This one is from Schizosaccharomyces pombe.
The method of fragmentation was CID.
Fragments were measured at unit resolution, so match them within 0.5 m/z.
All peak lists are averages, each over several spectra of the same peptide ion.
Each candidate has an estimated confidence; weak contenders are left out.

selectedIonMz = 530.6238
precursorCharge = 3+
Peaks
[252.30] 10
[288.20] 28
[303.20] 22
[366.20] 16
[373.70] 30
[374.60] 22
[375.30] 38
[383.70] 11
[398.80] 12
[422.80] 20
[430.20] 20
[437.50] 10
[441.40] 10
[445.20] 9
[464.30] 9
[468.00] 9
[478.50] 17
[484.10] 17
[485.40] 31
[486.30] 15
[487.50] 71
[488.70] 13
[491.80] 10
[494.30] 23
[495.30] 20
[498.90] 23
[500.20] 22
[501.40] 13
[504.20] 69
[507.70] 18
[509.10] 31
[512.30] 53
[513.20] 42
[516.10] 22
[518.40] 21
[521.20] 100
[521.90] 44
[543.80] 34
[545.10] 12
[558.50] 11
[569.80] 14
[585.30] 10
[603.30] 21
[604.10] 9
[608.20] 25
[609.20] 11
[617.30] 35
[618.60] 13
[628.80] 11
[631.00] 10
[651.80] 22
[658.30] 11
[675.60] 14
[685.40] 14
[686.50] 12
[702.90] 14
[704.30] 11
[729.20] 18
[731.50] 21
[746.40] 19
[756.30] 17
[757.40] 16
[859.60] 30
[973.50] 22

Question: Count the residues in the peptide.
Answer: 13 residues long.

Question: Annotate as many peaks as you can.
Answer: 288.20 -> y2, 366.20 -> b6++, 373.70 -> y6++, 375.30 -> y3, 422.80 -> b7++, 430.20 -> y7++, 487.50 -> b8++, 494.30 -> y8++, 504.20 -> y4, 543.80 -> b9++, 585.30 -> b5-H2O, 603.30 -> b5, 617.30 -> y5, 651.80 -> b11++, 731.50 -> y12++ or b6, 746.40 -> y6, 859.60 -> y7, 973.50 -> b8

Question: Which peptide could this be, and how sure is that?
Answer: QIM(ox)TIQIELESLR, 0.99